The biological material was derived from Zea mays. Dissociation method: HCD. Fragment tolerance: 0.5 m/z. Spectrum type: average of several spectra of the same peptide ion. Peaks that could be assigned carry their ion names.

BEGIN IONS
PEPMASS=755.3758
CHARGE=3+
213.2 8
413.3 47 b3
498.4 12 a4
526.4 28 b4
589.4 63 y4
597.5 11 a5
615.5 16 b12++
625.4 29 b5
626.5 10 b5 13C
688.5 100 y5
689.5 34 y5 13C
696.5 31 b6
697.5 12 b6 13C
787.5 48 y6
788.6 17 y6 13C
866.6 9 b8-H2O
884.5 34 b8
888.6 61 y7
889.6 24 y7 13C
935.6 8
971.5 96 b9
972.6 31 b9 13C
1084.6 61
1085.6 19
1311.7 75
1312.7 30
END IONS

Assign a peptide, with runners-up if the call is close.
1. FQHIVASTSSNGM[Oxidation]TVVWDLR - almost certain, 99%

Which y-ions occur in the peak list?
y4, y5, y6 and y7.

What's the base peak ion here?
m/z 688.5 is labelled y5, which refers to the last 5 residues (VWDLR), charge 1+.